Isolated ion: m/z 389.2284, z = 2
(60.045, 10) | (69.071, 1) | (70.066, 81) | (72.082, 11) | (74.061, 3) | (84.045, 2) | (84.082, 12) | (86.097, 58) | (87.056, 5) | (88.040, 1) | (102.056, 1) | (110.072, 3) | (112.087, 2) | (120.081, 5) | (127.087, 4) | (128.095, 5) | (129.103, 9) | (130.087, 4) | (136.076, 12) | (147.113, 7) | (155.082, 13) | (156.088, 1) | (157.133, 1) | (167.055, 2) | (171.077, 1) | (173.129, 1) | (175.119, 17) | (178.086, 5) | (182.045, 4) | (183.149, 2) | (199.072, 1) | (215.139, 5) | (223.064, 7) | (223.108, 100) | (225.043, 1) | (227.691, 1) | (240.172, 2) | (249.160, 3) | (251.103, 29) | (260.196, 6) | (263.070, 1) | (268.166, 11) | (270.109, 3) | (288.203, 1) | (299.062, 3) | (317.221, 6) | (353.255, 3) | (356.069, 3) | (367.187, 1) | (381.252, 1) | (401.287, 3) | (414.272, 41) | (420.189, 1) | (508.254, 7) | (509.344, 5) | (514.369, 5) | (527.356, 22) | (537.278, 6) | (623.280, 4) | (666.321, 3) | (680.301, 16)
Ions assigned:
| m/z | ion |
|---|---|
| 147.113 | y(1) |
| 260.196 | y(2) |
| 317.221 | y(3) |
| 414.272 | y(4) |
| 527.356 | y(5) |
| 251.103 | b(2) |
| 129.103 | y(1)-H2O |
| 130.087 | y(1)-NH3 |
| 60.045 | a(1) |
| 223.108 | a(2) |
| 127.087 | internal-PG-CO |
| 155.082 | internal-PG |
| 268.166 | internal-LPG |
| 381.252 | internal-LPGL |
| 70.066 | imm. P |
| 84.082 | imm. K-NH3 |
| 86.097 | imm. L/I |
| 136.076 | imm. Y |
Ranked matches: {"SYLPGLK": "very strong"}
Mods: none
Elemental formula: C37H60N8O10
Share of listed intensity explained: 73%
Cleavages seen: 5 of 6
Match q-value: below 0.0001
Protein match: Transcriptional regulator, IclR family (Pden_4433, A1BAF3)
Location: 67-73
Taxon: Paracoccus denitrificans
Order not shown by the fragments: S1-Y2

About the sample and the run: Species sampled: Paracoccus denitrificans PD1222. Experimental condition: strain: PD1222; material: cells; time: mid-exponential phase; extract: SDS lysate, tryptic peptides (SP3). Digested with trypsin. The instrument was Q Exactive.